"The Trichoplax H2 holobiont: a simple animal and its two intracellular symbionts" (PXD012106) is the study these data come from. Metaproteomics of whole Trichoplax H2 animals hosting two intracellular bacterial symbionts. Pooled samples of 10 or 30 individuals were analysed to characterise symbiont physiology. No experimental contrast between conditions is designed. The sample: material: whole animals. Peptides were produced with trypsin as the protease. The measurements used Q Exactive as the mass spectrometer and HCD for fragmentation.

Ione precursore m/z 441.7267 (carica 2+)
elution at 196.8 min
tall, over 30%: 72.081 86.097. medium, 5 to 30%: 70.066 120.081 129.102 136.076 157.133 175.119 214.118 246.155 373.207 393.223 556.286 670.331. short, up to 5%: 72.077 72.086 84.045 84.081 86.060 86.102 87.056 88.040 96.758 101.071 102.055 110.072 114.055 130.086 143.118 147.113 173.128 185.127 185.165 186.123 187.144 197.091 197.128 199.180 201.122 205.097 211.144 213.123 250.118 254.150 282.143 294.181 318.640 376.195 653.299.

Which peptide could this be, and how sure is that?
[Acetyl]-AVNYFAR
Reliability: high, 99%

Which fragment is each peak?
72.081 immonium V | 86.060 a1 | 87.056 immonium N | 114.055 b1 | 120.081 immonium F | 136.076 immonium Y | 175.119 y1 | 185.127 a2 | 186.123 internal-VN-CO | 213.123 b2 | 214.118 internal-VN | 246.155 y2 | 376.195 y3-NH3 | 393.223 y3 | 556.286 y4 | 653.299 y5-NH3 | 670.331 y5